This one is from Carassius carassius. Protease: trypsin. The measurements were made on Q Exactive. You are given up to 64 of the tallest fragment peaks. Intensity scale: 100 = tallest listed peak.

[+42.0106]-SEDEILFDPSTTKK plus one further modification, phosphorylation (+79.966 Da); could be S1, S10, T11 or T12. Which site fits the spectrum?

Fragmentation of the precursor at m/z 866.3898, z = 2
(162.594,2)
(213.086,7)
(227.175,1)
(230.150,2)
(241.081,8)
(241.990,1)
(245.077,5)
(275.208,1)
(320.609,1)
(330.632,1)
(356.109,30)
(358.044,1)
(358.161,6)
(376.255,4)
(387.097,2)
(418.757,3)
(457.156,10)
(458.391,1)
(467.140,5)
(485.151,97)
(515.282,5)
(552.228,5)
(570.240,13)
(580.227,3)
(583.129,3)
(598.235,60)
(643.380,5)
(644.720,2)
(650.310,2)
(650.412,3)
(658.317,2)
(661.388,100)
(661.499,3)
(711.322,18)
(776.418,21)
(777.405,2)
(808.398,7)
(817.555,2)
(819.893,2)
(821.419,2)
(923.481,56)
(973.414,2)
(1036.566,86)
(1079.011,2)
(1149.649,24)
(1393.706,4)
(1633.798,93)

S1, not S10, is consistent with y6 at 661.388, y8 at 923.481 and y9 at 1036.566. What is seen for y6 at 661.388, y8 at 923.481 and y9 at 1036.566 fits S1 and does not fit T11. With the modification on S1 there is a fit to y6 at 661.388, y8 at 923.481 and y9 at 1036.566; with it on T12 there is not. The modification lies on S1, hence [+42.0106]-S[+79.9663]EDEILFDPSTTKK.

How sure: 99%
Interpreted peaks:
661.388  y6
485.151  b4-H3PO4
1036.566  y9
598.235  b5-H3PO4
923.481  y8
356.109  b3-H3PO4
1149.649  y10
776.418  y7
711.322  b6-H3PO4
241.081  b2-H3PO4
213.086  internal DP
358.161  internal DEI
245.077  internal ED
515.282  internal PSTTK
643.380  y6-H2O
376.255  y3
583.129  b4
973.414  b8-H3PO4
230.150  internal TK
275.208  y2
227.175  internal IL